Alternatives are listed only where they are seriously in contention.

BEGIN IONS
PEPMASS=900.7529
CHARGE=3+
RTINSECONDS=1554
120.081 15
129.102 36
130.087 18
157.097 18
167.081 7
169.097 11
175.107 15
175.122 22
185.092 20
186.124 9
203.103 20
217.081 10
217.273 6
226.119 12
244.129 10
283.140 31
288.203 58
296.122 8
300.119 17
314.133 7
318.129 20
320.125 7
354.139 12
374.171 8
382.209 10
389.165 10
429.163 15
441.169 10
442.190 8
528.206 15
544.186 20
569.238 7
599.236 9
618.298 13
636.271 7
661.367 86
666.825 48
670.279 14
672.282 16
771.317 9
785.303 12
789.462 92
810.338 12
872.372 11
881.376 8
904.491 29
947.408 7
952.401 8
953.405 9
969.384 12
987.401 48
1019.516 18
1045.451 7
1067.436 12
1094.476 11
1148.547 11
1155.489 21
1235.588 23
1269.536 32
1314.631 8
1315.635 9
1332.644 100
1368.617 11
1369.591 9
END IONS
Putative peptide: TTDAASSHTDPANVPSEDDKPFEIR
Confidence: secure, 99%
Mods: none | Elemental formula: C113H174N32O45 | Precursor error: +2.1 ppm | Matched intensity: 76% | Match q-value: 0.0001 | Order not fixed by the main ion series: A5-T9, P11-A12, P21-E23, I24-R25
Marked peaks: 288.203 is y2, 661.367 is y5, 789.462 is y6, 904.491 is y7, 1019.516 is y8, 1148.547 is y9, 1235.588 is y10, 618.298 is y10^2, 1332.644 is y11, 666.825 is y11^2, 203.103 is b2, 318.129 is b3, 389.165 is b4, 872.372 is b9, 987.401 is b10, 1155.489 is b12, 1269.536 is b13, 1314.631 is y11-18, 185.092 is b2-18, 300.119 is b3-18, 442.190 is b5-18, 969.384 is b10-18, 569.238 is b12-18^2, 175.107 is a2, 169.097 is internal-PA, 217.081 is internal-TD, 244.129 is internal-DK, 283.140 is internal-PAN, 296.122 is internal-TDP-18, 314.133 is internal-TDP, 354.139 is internal-HTD, 374.171 is internal-PFE, 382.209 is internal-PANV, 429.163 is internal-PSED, 441.169 is internal-SHTD, 544.186 is internal-PSEDD, 672.282 is internal-PSEDDK, 120.081 is immonium F, 1315.635 is y11-18 M+1

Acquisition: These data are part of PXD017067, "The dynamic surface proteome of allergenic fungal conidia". The study profiles surface-exposed and secreted proteins of allergenic fungal conidia by trypsin shaving, comparing the Aspergillus fumigatus surface proteome across growth temperatures and germination stages, and extends the comparison to Alternaria alternata, Penicillium rubens and Cladosporium herbarum. Sample conditions: organism: Alternaria alternata; material: resting conidia. Proteins were digested with trypsin. Measured on Q Exactive.